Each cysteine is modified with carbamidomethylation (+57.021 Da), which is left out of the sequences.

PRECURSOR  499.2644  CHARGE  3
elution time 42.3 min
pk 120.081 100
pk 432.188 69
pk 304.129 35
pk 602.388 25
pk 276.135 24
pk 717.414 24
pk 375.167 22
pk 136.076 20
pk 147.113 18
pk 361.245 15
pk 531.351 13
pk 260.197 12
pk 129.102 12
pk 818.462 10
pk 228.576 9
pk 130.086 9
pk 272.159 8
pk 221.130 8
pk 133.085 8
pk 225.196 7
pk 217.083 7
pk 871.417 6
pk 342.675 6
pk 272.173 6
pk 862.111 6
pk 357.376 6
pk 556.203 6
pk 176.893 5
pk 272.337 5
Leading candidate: [Delta:H(2)C(2)]-NYAGVFTDAGLTLK (very likely)
Modified residues: an acetaldehyde adduct on the N-terminus
Calculated monoisotopic mass: 1494.7718 Da
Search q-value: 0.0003
Taxon: Bos taurus
Precursor neutral mass: 1494.771 Da
Residues whose order the peaks leave open: N1-Y2, V5-F6, G10-L11
Peak assignments: Imm-F 120.08, y1-18 129.10, y1-17 130.09, Imm-Y 136.08, y1 147.11, internal-TD 217.08, y2 260.20, internal-GLT 272.16, a2 276.14, b2 304.13, y3 361.25, b3 375.17, b4 432.19, y5 531.35, y6 602.39, y7 717.41, y8 818.46

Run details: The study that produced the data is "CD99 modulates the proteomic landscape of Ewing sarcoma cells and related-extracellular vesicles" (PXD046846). Species sampled: Homo sapiens. Sample conditions: strain: TC-71; material: extracellular vesicles from cell culture medium; health: Ewing sarcoma; medium: IMDM with 10% vesicle-depleted fetal bovine serum; time: 24 h conditioning; extract: RIPA lysate, tryptic digest. Protein cleavage by trypsin. The instrument in this experiment was Q Exactive.